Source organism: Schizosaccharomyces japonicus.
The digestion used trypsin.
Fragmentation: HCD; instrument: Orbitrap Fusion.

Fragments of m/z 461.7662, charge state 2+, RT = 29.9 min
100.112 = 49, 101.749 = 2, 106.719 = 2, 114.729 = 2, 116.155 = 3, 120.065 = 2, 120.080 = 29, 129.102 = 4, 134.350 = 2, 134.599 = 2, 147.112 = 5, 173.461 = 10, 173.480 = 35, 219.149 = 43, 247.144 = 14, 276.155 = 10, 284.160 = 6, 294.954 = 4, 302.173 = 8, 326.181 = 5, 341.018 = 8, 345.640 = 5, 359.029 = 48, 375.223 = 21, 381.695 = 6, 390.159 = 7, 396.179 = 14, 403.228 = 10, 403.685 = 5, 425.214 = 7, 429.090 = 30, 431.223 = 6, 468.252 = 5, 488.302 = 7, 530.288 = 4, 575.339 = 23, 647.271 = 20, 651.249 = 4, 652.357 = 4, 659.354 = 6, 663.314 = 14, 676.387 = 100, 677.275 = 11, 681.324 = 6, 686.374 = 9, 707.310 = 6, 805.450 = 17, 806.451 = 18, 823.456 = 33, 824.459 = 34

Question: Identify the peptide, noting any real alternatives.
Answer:
  VFTSIVEK (99%)

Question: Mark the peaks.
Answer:
120.080	immonium F
129.102	y1-H2O
147.112	y1
219.149	a2
247.144	b2
276.155	y2
284.160	internal-TSI-H2O
302.173	internal-TSI
375.223	y3
403.228	y7-H2O++
575.339	y5
659.354	y6-NH3
676.387	y6
805.450	y7-H2O
823.456	y7
824.459	y7 13C

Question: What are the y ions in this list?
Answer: y1, y2, y3, y5, y6 and y7.

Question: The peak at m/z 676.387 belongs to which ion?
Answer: It is y6 at m/z 676.387: the last 6 residues (TSIVEK), charge 1+.

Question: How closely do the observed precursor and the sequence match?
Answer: Since the calculated m/z is 461.7658, the error works out to +0.8 ppm.

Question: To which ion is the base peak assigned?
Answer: That's y6 at m/z 676.387, in other words the last 6 residues (TSIVEK), charge 1+.